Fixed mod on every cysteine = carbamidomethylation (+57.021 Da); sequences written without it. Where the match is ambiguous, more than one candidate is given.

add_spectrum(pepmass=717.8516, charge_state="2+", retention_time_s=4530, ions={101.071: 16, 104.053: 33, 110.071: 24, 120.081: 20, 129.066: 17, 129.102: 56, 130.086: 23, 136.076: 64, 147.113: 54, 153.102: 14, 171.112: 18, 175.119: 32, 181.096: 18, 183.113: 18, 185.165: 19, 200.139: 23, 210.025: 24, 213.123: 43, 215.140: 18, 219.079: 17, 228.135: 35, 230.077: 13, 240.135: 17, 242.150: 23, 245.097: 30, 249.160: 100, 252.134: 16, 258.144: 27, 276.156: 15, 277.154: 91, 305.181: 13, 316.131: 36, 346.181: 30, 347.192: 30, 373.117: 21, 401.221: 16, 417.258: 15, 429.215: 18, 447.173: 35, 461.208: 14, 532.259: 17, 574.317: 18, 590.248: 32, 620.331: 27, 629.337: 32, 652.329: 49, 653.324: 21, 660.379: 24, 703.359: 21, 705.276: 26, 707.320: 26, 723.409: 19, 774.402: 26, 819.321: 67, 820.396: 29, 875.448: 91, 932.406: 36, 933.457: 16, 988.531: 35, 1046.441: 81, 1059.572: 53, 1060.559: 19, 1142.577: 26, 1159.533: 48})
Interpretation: MPM[+15.9949]AITAENLAEK 70% / M[+15.9949]PMAITAENLAEK 25%
Neutral mass: 1433.689 Da
Matched peaks, assuming the first: imm(M) = 104.05, y1-H2O = 129.10, y1-NH3 = 130.09, y1 = 147.11, y2-H2O = 258.14, y2 = 276.16, int. PM[+15.9949]A = 316.13, y3 = 347.19, y8-H2O^2+ = 429.22, b4 = 447.17, y5 = 574.32, y12-CH4SO^2+ = 620.33, y12^2+ = 652.33, y6 = 703.36, y7 = 774.40, y8 = 875.45, y9 = 988.53, y10 = 1059.57, b11 = 1159.53

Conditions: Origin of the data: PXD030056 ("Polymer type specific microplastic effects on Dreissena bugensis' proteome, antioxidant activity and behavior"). Taxon: Dreissena rostriformis bugensis. Sample conditions: material: digestive gland. Proteins were subjected to digestion with trypsin. Spectrometer: Q Exactive HF-X.